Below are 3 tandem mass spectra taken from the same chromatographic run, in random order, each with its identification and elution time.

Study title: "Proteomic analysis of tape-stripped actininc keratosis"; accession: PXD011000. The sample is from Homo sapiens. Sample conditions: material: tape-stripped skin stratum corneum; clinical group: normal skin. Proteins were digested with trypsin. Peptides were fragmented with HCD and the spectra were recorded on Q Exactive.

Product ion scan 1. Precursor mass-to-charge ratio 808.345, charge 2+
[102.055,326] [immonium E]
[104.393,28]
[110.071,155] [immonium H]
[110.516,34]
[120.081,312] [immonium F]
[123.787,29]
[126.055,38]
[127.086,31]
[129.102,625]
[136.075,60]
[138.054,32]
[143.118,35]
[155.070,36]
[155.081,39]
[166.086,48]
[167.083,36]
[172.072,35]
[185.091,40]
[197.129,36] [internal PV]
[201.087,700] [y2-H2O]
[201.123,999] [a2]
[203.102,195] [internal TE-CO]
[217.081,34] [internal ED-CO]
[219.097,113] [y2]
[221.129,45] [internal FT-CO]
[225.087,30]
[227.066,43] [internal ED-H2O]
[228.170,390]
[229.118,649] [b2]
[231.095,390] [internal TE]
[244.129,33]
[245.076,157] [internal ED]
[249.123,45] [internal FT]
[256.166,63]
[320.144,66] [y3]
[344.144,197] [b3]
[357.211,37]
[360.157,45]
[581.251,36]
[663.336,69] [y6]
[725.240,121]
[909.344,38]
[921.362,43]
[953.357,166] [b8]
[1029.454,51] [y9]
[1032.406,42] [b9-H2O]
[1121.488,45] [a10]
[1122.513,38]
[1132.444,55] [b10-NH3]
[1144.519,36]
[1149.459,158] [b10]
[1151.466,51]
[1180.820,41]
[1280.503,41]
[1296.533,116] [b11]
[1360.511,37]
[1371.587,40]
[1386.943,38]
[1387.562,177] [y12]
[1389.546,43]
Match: VEDENDNHPVFTEA (99%)
RT (min): 71.4

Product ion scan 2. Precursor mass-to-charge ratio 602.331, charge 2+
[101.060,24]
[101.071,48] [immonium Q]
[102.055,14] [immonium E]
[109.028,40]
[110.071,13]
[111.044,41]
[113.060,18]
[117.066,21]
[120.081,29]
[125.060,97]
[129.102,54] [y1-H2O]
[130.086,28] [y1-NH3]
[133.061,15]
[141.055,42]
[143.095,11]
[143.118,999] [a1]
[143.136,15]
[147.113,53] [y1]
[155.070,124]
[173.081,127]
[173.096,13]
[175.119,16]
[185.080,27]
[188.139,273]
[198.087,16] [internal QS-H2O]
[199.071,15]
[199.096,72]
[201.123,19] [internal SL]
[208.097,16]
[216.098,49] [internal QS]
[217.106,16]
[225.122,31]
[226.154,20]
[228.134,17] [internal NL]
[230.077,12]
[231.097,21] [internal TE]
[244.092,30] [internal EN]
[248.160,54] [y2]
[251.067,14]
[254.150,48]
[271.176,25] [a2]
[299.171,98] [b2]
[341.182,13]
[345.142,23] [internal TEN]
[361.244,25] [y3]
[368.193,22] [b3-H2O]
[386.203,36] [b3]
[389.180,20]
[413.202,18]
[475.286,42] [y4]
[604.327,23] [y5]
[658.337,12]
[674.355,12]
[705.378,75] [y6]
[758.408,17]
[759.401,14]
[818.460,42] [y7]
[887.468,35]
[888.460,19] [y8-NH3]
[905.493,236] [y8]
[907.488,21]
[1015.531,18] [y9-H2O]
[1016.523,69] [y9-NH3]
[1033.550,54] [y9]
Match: (cam)-LQSLTENLTK (85%)
RT (min): 80.9

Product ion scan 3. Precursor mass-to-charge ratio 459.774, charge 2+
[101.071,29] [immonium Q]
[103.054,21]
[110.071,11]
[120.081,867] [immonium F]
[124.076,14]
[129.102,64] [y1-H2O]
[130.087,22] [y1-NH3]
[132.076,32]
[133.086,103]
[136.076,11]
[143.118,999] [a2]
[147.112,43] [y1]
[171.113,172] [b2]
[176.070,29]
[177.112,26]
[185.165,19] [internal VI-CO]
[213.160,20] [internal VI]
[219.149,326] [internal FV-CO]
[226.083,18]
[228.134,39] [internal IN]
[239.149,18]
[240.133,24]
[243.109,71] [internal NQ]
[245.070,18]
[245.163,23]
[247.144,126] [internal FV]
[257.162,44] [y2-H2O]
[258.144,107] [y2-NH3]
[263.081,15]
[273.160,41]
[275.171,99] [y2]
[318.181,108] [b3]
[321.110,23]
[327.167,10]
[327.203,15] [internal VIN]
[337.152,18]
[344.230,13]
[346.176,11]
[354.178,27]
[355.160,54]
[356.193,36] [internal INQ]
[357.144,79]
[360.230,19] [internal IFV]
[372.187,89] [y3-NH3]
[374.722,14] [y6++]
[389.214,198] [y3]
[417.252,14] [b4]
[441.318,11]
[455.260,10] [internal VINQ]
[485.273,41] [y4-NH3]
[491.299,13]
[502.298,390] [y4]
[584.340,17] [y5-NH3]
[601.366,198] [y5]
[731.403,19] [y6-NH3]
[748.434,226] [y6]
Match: GIFVINQK (99%)
RT (min): 90.5